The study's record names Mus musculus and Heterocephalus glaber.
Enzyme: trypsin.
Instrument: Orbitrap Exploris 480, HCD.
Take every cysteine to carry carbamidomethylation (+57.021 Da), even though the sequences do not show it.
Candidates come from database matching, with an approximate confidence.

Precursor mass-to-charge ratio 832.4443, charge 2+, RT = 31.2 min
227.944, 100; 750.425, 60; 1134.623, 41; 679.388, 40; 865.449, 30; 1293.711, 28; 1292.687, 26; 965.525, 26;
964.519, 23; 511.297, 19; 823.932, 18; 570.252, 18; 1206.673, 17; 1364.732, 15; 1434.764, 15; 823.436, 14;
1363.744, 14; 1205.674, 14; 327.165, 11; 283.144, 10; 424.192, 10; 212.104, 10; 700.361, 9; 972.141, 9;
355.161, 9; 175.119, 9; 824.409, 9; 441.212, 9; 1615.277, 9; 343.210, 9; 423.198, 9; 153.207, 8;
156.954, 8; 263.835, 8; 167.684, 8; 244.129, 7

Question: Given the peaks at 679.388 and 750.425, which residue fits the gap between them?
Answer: Measured gap 71.037 versus residue mass 71.037: a match to alanine (A).

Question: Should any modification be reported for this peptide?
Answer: None.

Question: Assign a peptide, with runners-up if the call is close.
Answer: QTAASAGLVDAPAPAPAR (prob. 99%)

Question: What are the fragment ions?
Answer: [(175.119, "y1+"), (212.104, "b2-H2O+"), (244.129, "internal TAA"), (283.144, "b3-H2O+"), (343.210, "y3+"), (355.161, "b4-NH3+"), (441.212, "b5-H2O+"), (511.297, "y5+"), (570.252, "b7-NH3+"), (679.388, "y7+"), (700.361, "b8+"), (750.425, "y8+"), (823.436, "parent-H2O++"), (823.932, "parent-NH3++"), (865.449, "y9+"), (964.519, "y10+"), (965.525, "y10+ M+1"), (1134.623, "y12+"), (1205.674, "y13+"), (1206.673, "y13+ M+1"), (1292.687, "y14+"), (1363.744, "y15+"), (1434.764, "y16+")]

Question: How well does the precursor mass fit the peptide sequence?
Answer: m/z calculated: 832.4417. Resulting error: +3.1 ppm.

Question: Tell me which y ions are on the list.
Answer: y1, y3, y5, y7, y8, y9, y10, y12, y13, y14, y15 and y16.